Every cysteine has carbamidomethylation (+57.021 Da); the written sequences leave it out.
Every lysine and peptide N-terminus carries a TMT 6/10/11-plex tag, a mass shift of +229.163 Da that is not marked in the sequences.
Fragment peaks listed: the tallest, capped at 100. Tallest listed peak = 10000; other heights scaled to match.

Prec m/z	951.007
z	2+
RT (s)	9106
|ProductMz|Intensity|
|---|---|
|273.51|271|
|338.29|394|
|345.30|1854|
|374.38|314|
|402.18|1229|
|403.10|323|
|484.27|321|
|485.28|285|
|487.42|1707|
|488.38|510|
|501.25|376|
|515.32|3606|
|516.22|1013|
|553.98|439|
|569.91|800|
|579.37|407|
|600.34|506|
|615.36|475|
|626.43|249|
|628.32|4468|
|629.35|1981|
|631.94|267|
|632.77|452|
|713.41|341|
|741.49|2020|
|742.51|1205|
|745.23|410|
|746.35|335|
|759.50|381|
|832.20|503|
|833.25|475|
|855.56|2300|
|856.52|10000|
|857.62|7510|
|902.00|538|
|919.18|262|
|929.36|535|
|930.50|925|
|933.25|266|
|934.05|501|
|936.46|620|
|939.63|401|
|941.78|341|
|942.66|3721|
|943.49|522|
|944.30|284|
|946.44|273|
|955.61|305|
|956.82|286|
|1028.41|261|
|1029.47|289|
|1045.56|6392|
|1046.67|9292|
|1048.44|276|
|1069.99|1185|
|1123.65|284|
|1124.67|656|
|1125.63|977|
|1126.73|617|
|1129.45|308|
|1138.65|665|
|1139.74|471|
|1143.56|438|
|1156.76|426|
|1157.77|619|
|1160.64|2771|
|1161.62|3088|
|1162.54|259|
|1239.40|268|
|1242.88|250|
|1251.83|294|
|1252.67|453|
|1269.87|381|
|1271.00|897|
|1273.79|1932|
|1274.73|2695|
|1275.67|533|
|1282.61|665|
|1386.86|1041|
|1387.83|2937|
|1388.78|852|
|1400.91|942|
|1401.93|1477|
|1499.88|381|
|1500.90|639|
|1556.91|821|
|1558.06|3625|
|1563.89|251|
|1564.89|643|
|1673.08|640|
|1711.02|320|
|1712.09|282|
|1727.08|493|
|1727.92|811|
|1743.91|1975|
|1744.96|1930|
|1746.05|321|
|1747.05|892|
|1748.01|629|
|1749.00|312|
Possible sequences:
1) DGLLLDVNSLMYYR (0.99)
Monoisotopic mass: 1899.9967 Da
Source protein: SPFH domain/Band 7 family protein (PAPYR_3685, A0ABQ8UNB1)
Residues: 107-120
Measured neutral mass: 1899.999 Da
Fragment annotation: y2 = 338.29; y3 = 501.25; y5 = 745.23; y7 = 946.44; y8 = 1045.56; y9 = 1160.64; y10 = 1273.79; y11 = 1386.86; y12 = 1499.88; y13 = 1556.91; b1 = 345.30; b2 = 402.18; b3 = 515.32; b4 = 628.32; b5 = 741.49; b6 = 856.52; b7 = 955.61; b9 = 1156.76; b10 = 1269.87; b11 = 1400.91; b12 = 1563.89; b13 = 1727.08; y3-17 = 484.27; y4-17 = 615.36; y9-17 = 1143.56; b9-18 = 1138.65; b10-18 = 1251.83; b10-17 = 1252.67; a2 = 374.38; a3 = 487.42; a4 = 600.34; a5 = 713.41; b2 iso1 = 403.10; b3 iso1 = 516.22; b4 iso1 = 629.35; b5 iso1 = 742.51

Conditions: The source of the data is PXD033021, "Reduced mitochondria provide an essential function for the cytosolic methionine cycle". Sample from Paratrimastix pyriformis. Experimental condition: material: cells; tmt channels: differential centrifugation subcellular fractions (LOPIT). The peptides come from proteins digested with trypsin. Data were collected with CID fragmentation on Orbitrap Fusion. Low-resolution MS/MS; allow 0.5 m/z on fragment masses.